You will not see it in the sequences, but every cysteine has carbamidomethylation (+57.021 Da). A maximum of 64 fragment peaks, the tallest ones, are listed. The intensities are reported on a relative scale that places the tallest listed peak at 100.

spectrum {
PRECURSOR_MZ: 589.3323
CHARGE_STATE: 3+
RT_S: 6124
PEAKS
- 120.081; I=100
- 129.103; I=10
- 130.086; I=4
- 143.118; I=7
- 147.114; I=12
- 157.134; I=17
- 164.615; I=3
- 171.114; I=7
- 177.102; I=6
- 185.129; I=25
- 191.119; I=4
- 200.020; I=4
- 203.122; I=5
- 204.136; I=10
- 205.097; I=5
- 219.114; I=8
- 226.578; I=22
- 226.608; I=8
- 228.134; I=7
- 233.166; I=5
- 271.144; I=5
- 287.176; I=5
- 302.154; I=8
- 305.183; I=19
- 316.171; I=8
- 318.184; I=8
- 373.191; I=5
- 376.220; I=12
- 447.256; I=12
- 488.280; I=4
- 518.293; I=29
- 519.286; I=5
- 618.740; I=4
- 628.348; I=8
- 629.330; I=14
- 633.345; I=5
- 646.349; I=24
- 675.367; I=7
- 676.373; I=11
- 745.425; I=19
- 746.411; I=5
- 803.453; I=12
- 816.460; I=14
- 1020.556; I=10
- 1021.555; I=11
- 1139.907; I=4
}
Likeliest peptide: LAMVAFLGFAVQAAATGK (99%)
Error: +8.7 ppm
Explained intensity: 85%
Stretches of unproven order: L1-A2, A5-F6
Marked peaks: [(120.081, "Imm-F"), (518.293, "y(6)"), (185.129, "b(2)"), (646.349, "y(7)"), (745.425, "y(8)"), (305.183, "y(3)"), (157.134, "a(2)"), (629.330, "y(7)-NH3"), (816.460, "y(9)"), (803.453, "b(8)"), (147.114, "y(1)"), (376.220, "y(4)"), (447.256, "y(5)"), (676.373, "y(14)²⁺"), (1021.555, "b(10)"), (1020.556, "y(11)"), (129.103, "y(1)-H2O"), (204.136, "y(2)"), (316.171, "b(3)"), (318.184, "int VAF"), (219.114, "int AF"), (628.348, "y(7)-H2O"), (302.154, "int AMV"), (143.118, "int VA-CO"), (171.114, "int VA"), (228.134, "int VQ"), (177.102, "int GF-CO"), (205.097, "int GF"), (633.345, "b(6)"), (373.191, "int AMVA"), (287.176, "y(3)-H2O"), (191.119, "int AF-CO"), (130.086, "y(1)-NH3")]

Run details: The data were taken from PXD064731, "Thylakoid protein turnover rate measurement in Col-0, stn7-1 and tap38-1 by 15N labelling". The origin of the sample is Arabidopsis thaliana. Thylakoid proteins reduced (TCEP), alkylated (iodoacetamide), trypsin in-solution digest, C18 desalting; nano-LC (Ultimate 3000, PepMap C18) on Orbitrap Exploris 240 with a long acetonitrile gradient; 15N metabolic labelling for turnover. Sample details: strain: Col-0; genotype: wild type; treatment: 15N metabolic labelling. Protein digestion was performed with trypsin. Fragment spectra were generated by HCD and measured on Orbitrap Exploris 240.